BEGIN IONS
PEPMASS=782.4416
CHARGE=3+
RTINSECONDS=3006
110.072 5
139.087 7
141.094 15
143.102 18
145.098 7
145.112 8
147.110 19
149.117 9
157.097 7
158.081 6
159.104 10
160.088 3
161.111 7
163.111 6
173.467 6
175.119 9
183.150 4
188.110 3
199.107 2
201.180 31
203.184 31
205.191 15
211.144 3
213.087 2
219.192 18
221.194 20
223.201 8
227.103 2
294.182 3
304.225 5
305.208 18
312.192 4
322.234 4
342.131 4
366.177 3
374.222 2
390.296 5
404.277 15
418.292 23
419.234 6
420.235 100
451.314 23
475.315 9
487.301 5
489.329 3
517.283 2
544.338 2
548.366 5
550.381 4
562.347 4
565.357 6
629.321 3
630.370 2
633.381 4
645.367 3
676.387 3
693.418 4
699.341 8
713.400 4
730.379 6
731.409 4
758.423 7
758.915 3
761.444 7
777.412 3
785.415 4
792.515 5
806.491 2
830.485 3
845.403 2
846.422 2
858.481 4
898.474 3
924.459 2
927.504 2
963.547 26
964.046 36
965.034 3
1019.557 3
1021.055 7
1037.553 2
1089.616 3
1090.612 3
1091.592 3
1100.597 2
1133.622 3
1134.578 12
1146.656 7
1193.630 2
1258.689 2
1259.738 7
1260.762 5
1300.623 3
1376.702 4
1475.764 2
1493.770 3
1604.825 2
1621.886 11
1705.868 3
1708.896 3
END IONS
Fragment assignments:
y1	451.314
y2	550.381
y4	792.515
y7	1133.622
y8²⁺	645.367
y10²⁺	758.423
y12²⁺	858.481
y14²⁺	963.547
b1	420.235
b2	517.283
b3	630.370
b4	731.409
b5	830.485
b11²⁺	777.412
b13²⁺	898.474
y6-NH3	1019.557
b4-H2O	713.400
internal PIT	312.192
intact tag	305.208
y14²⁺ iso1	964.046
Leading candidate: (+304.21)-DPITVPERPEDLEVK(+304.21) 0.99
Modifications: an iTRAQ 8-plex tag on the N-terminus and an iTRAQ 8-plex tag on K15 | Precursor error: -3.0 ppm | Matched intensity: 33% | Backbone bonds with an ion: 10 of 14 | Neutral mass: 2344.303 Da | Order not fixed by the main ion series: P6-E7, P9-D11, L12-E13
Probable co-eluting peptide: (+304.21)-VASAQPSPPDELDAGDLAQR, 3+, precursor 781.07. Ions: y1 175.119, b2 475.315, b3 562.347, b4 633.381, y7 730.379, b5 761.444, y8 845.403

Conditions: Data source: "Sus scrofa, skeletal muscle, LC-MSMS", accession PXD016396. The analysed material came from Sus scrofa domesticus. Sample details: run type: fraction series; strain: Duroc x Landrace x Large White crossbred; material: longissimus dorsi skeletal muscle; multiplexed diets: control (1.31% lysine), lysine deficiency (0.83% lysine), lysine rescue, pooled reference; fraction: 8. Digestion: trypsin. Tandem mass spectra were obtained on Orbitrap Fusion by means of HCD fragmentation.